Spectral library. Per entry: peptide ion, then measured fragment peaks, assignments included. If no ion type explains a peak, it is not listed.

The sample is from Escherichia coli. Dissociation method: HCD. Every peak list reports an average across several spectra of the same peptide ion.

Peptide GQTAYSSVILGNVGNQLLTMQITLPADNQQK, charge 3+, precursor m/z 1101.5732
260.107 | 4% [internal MQ]
269.125 | 3% [b3-H2O]
287.136 | 2% [b3]
340.163 | 4% [b4-H2O]
358.173 | 2% [b4]
361.155 | 3% [internal TMQ]
385.220 | 2% [y3-H2O]
386.206 | 2% [y3-NH3]
399.205 | 4% [internal VGNQ]
400.699 | 2% [y7^2]
503.225 | 2% [b5-H2O]
517.275 | 9% [y4]
521.237 | 3% [b5]
526.224 | 4% [internal PADNQ]
632.301 | 5% [y5]
654.284 | 4% [internal PADNQQ]
703.339 | 3% [y6]
776.360 | 6% [b8-H2O]
782.382 | 3% [y7-H2O]
783.364 | 10% [y7-NH3]
794.371 | 5% [b8]
795.385 | 3% [b8 M+1]
800.392 | 100% [y7]
879.465 | 3% [a9]
889.449 | 7% [b9-H2O]
896.458 | 2% [y8-NH3]
897.474 | 2% [y8-NH3 M+1]
907.456 | 6% [b9]
913.478 | 18% [y8]
992.550 | 3% [a10]
997.503 | 2% [y9-NH3]
1002.536 | 7% [b10-H2O]
1014.525 | 36% [y9]
1020.539 | 5% [b10]
1127.610 | 15% [y10]
1237.659 | 2% [y11-H2O]
1238.645 | 7% [y11-NH3]
1255.668 | 9% [y11]
1273.648 | 2% [b13-NH3]
1290.678 | 5% [b13]
1386.712 | 6% [y12]
1470.740 | 2% [y13-NH3]
1487.766 | 11% [y13]
1600.848 | 5% [y14]
Confidence: 0.99

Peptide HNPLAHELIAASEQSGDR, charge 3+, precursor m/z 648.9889
143.082 | 2% [internal AA]
158.092 | 4% [y1-NH3]
175.119 | 26% [y1]
183.149 | 4% [internal PL-CO]
199.072 | 3% [internal SE-H2O]
209.103 | 4% [internal AH]
211.145 | 3% [internal PL]
217.082 | 4% [internal SE]
224.115 | 3% [a2]
235.083 | 12% [b2-NH3]
252.109 | 43% [b2]
267.109 | 10% [internal HE]
335.675 | 38% [b6^2]
338.145 | 3% [internal AHE]
400.196 | 100% [b7^2]
419.241 | 3% [internal PLAH]
434.198 | 5% [y4]
456.738 | 52% [b8^2]
462.248 | 3% [b4]
513.281 | 10% [b9^2]
533.284 | 23% [b5]
545.233 | 4% [y5-NH3]
548.283 | 10% [internal PLAHE]
548.798 | 7% [b10^2]
562.260 | 10% [y5]
661.366 | 9% [internal PLAHEL]
670.343 | 6% [b6]
691.302 | 8% [y6]
778.333 | 24% [y7]
799.384 | 6% [b7]
847.430 | 6% [y16^2]
849.370 | 31% [y8]
902.401 | 4% [y9-H2O]
912.466 | 5% [b8]
920.408 | 58% [y9]
1033.492 | 28% [y10]
1146.577 | 15% [y11]
1275.619 | 7% [y12]
Confidence: 0.99